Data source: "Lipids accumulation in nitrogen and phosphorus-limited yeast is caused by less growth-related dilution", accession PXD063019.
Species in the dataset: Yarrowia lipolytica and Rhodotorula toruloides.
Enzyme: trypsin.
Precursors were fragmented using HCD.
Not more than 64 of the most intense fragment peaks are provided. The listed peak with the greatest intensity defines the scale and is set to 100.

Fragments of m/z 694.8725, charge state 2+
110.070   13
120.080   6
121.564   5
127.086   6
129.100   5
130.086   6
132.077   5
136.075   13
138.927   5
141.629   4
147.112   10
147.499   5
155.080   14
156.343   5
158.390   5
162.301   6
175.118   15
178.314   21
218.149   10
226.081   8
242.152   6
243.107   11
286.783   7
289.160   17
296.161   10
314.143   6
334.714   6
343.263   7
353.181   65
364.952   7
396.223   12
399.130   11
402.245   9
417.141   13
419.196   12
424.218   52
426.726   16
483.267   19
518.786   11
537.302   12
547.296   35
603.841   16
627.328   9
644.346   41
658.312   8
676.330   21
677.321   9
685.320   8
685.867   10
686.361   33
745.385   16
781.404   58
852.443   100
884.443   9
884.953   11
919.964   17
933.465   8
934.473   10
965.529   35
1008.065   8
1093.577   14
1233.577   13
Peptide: [Gln->pyro-Glu]-QAIGAIAHNQLNR (confident, 99%)
Cleavages seen: 10 of 12 | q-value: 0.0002 | Neutral mass: 1387.730 Da | Residues whose order the peaks leave open: Q1-A2, N9-Q10
Matched peaks:
110.070   13 "imm H"
120.080   6 "?"
121.564   5 "?"
127.086   6 "?"
129.100   5 "?"
130.086   6 "?"
132.077   5 "?"
136.075   13 "?"
138.927   5 "?"
141.629   4 "?"
147.112   10 "?"
147.499   5 "?"
155.080   14 "a2"
156.343   5 "?"
158.390   5 "?"
162.301   6 "?"
175.118   15 "y1"
178.314   21 "?"
218.149   10 "?"
226.081   8 "?"
242.152   6 "?"
243.107   11 "int. NQ"
286.783   7 "?"
289.160   17 "y2"
296.161   10 "b3"
314.143   6 "?"
334.714   6 "?"
343.263   7 "?"
353.181   65 "b4"
364.952   7 "?"
396.223   12 "a5"
399.130   11 "?"
402.245   9 "y3"
417.141   13 "?"
419.196   12 "?"
424.218   52 "b5"
426.726   16 "y7++"
483.267   19 "y8++"
518.786   11 "y9++"
537.302   12 "b6"
547.296   35 "y10++"
603.841   16 "y11++"
627.328   9 "?"
644.346   41 "y5"
658.312   8 "?"
676.330   21 "?"
677.321   9 "?"
685.320   8 "?"
685.867   10 "p-H2O++"
686.361   33 "p-NH3++"
745.385   16 "?"
781.404   58 "y6"
852.443   100 "y7"
884.443   9 "?"
884.953   11 "?"
919.964   17 "?"
933.465   8 "?"
934.473   10 "?"
965.529   35 "y8"
1008.065   8 "?"
1093.577   14 "y10"
1233.577   13 "?"